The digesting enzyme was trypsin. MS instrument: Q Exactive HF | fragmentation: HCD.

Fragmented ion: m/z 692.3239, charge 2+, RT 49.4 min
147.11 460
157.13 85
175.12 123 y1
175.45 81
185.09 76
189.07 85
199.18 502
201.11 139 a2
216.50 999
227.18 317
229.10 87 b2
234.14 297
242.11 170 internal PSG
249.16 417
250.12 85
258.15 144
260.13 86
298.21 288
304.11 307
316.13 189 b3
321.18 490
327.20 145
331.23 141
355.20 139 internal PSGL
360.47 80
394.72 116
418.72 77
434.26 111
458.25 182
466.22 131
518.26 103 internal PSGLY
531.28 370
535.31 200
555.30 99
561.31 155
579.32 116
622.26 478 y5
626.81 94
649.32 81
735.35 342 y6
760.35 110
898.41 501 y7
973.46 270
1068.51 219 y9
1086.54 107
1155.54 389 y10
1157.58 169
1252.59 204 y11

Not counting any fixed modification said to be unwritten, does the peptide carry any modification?
Yes, the following: carbamidomethylation on C10.

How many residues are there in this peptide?
It contains 12 residues.

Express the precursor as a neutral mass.
By the relation M = (m/z − 1.00728) × 2, M is 1382.633 Da.

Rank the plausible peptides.
1. MPSGLYLGTC[Carbamidomethyl]ER (confident)
Likely interfering peptide: LIAINVNDPEASK, 2+, precursor 692.38. Ions: y1 147.11, b2 227.18, y2 234.14, b3 298.21, y5 531.28, y7 760.35, y9 973.46, y10 1086.54, y11 1157.58